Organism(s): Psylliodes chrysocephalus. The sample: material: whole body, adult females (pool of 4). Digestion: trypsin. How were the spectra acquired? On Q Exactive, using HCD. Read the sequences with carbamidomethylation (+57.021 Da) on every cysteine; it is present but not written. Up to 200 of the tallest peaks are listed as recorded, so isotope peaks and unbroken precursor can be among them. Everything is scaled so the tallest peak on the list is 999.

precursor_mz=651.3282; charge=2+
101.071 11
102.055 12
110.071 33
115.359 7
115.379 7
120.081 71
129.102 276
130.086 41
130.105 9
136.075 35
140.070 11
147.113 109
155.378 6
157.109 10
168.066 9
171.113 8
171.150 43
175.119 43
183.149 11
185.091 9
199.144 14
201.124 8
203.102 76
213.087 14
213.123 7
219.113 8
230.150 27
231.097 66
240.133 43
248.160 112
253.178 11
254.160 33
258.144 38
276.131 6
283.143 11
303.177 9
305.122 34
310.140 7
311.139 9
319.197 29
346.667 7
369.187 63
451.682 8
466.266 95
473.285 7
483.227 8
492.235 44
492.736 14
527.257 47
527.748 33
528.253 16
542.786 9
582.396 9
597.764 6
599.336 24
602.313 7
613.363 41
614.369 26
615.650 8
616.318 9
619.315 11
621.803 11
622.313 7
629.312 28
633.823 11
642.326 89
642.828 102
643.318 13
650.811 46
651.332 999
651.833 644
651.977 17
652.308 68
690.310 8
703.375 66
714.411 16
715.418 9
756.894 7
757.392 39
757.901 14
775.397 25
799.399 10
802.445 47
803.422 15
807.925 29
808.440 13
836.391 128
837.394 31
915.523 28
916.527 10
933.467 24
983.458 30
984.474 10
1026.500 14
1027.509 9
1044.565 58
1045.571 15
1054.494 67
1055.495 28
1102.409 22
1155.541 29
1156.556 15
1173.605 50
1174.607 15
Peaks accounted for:
120.081,imm. F
129.102,y1-H2O
130.086,y1-NH3
130.105,y1-H2O isotope
147.113,y1
185.091,internal PD-CO
213.087,internal PD
219.113,internal FA
230.150,y2-H2O
248.160,y2
254.160,b2
310.140,internal PPD
319.197,y3
369.187,b3
466.266,y4
483.227,b9-H2O^2
492.235,b9^2
492.736,b9^2 isotope
527.257,b5
527.748,b10^2
528.253,b10^2 isotope
642.326,p-H2O^2
642.828,p-H2O^2 isotope
757.392,y7-H2O
775.397,y7
836.391,b8
837.394,b8 isotope
933.467,y9
983.458,b9
1026.500,a10
1027.509,a10 isotope
1054.494,b10
1055.495,b10 isotope
1155.541,b11
Assignment: RPDGTPPDFATK
Posterior probability: 0.99
Theoretical neutral mass: 1300.6412 Da; Error: +0.5 ppm; Matched intensity: 36%; Bonds covered: 7 of 11; Source protein: Mitochondrial 2-oxoglutarate/malate carrier protein (PSYICH_LOCUS2028, A0A9P0CAR4)